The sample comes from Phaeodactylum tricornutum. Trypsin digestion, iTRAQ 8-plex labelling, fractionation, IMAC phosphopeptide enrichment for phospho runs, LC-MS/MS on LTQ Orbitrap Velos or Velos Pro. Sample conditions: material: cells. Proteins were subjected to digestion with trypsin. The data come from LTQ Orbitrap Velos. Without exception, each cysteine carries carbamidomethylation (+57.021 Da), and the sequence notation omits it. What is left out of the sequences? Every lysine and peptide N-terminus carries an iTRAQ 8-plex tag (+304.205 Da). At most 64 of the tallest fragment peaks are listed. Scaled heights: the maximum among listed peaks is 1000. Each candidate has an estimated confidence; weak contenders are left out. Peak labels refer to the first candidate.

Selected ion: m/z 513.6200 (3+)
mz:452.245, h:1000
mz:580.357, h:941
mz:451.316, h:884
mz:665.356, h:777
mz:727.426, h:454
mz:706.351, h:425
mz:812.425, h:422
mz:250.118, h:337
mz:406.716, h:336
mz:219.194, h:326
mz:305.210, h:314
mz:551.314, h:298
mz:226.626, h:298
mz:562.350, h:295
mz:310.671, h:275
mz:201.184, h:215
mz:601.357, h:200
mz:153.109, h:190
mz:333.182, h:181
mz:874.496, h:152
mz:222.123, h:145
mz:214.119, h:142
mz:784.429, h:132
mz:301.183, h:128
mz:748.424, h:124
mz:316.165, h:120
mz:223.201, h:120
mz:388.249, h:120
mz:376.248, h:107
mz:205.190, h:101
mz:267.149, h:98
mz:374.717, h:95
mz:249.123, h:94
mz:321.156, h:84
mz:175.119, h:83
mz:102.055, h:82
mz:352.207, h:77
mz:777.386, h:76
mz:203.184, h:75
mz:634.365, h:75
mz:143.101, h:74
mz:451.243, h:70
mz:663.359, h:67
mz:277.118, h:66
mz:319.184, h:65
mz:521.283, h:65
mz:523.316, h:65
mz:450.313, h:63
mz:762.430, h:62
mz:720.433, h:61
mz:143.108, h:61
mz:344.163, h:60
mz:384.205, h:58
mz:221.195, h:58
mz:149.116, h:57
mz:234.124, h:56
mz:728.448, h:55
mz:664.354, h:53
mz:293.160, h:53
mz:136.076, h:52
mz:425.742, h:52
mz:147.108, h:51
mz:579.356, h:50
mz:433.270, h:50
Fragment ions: 102.055 is imm E | 214.119 is int. VN | 249.123 is int. FE-CO | 277.118 is int. FE | 305.210 is whole tag | 451.316 is y1 | 452.245 is b1 | 523.316 is a2 | 551.314 is b2 | 562.350 is y2-H2O | 580.357 is y2 | 601.357 is b3-CH4SO | 665.356 is b3 | 727.426 is y3 | 748.424 is b4-CH4SO | 784.429 is a4 | 812.425 is b4 | 874.496 is y4
Ranked matches: {"M[Oxidation]VNFFEK": "99%"}
Theoretical neutral mass: 1537.8424 Da | Precursor error: -2.8 ppm | Source protein: SET domain-containing protein (PHATRDRAFT_42590, B7FNU8) | Taxon: Phaeodactylum tricornutum